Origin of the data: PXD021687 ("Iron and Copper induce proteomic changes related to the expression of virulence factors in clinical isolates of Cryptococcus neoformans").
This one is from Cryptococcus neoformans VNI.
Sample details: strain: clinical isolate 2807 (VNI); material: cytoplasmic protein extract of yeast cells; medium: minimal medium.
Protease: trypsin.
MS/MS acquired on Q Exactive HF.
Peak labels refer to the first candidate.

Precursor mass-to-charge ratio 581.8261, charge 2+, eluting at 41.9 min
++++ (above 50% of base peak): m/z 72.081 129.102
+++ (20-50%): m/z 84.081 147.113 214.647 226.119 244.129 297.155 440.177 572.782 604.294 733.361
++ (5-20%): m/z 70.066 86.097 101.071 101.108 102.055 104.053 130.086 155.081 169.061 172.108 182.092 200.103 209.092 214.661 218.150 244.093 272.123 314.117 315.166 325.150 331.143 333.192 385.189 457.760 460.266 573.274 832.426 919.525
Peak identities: y1 +K 147.11, y8 919.53, y8²⁺ 460.27, b2 +KD 244.13, b7 832.43, y1-H2O 129.10, y1-NH3 130.09, b2-H2O 226.12, a1 101.11, immonium P 70.07, immonium K-NH3 84.08, immonium L/I 86.10, immonium Q 101.07
Hits:
#1 KDPSIYQAIK: 90%
Molecular formula: C53H87N13O16
Theoretical neutral mass: 1161.6394 Da
Precursor mass error: -1.5 ppm
Bond coverage: 3 of 9
From protein: Argonaute (CNAG_04609, J9VW13)
Neutral mass: 1161.638 Da